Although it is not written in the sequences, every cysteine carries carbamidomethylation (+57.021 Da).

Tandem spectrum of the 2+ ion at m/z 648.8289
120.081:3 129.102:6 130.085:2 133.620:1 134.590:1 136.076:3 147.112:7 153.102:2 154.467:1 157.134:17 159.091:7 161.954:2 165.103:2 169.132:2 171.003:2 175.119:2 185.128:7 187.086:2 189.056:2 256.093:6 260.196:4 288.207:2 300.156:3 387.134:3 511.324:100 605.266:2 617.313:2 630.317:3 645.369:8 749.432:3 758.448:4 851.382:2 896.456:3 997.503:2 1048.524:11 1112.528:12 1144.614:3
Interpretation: ALDTM[Oxidation]NFDILK
Estimated probability: 99%
Other possibilities: none
Precursor mass error: +0.1 ppm; Matched intensity: 32%; Cleavages seen: 5 of 10; From protein: Polyadenylate-binding protein (LOC113496349, A0A7E5VT50); Position in protein: 68-78; Species: Trichoplusia ni; Observed mass: 1295.643 Da
Explained peaks:
* 120.081 = imm F
* 129.102 = y(1)-H2O+
* 130.085 = y(1)-NH3+
* 147.112 = y(1)+
* 157.134 = a(2)+
* 185.128 = b(2)+
* 260.196 = y(2)+
* 300.156 = b(3)+
* 896.456 = y(7)+
* 997.503 = y(8)+
* 1048.524 = y(9)-CH4SO+
* 1112.528 = y(9)+

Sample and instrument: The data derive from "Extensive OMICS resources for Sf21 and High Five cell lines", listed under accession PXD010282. The study's record names Spodoptera frugiperda and Trichoplusia ni. Sample conditions: strain: High Five; material: cells; extract: tryptic peptides, high pH reversed-phase prefractionated; method: MaxQuant Andromeda peak list, HCD FTMS. Digestion protease: trypsin. Multiply charged fragments may be listed at their singly charged m/z, since the data were charge-deconvoluted.